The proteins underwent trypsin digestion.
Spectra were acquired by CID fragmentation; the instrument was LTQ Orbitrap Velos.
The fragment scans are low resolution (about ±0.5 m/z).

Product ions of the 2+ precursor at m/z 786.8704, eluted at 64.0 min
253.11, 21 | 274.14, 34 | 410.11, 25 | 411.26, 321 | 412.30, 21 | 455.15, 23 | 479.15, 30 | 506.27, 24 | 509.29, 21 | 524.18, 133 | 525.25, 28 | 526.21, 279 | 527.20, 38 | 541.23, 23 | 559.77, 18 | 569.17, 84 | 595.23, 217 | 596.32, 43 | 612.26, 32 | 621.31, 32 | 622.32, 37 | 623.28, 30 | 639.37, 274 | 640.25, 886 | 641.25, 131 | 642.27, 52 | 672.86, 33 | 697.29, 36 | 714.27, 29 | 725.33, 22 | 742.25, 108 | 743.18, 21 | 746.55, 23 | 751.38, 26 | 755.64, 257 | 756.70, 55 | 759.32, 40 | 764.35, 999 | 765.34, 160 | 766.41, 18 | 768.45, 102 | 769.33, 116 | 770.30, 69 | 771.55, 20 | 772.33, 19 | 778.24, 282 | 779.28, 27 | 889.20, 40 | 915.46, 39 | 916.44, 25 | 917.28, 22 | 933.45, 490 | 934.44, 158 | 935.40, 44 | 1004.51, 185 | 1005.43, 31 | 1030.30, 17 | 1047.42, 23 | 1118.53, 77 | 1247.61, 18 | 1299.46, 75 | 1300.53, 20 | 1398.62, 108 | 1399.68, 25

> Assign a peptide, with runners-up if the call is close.
C(+125.05)PENAFFLDHVR (prob. 99%)

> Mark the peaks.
{"y2": 274.14, "y3": 411.26, "y4": 526.21, "y5": 639.37, "y7": 933.45, "y8": 1004.51, "y9": 1118.53, "y10": 1247.61, "y11++": 672.86, "b3": 455.15, "b4": 569.17, "b5": 640.25, "b8": 1047.42, "b10": 1299.46, "b11": 1398.62, "y4-NH3": 509.29, "y5-H2O": 621.31, "y6-H2O": 768.45, "y7-H2O": 915.46, "a4": 541.23, "a5": 612.26, "a6": 759.32, "y6-NH3 or b6-H2O": 769.33, "y3 13C": 412.30, "y4 13C": 527.20, "b5 13C": 641.25, "y8 13C": 1005.43, "b10 13C": 1300.53, "b11 13C": 1399.68}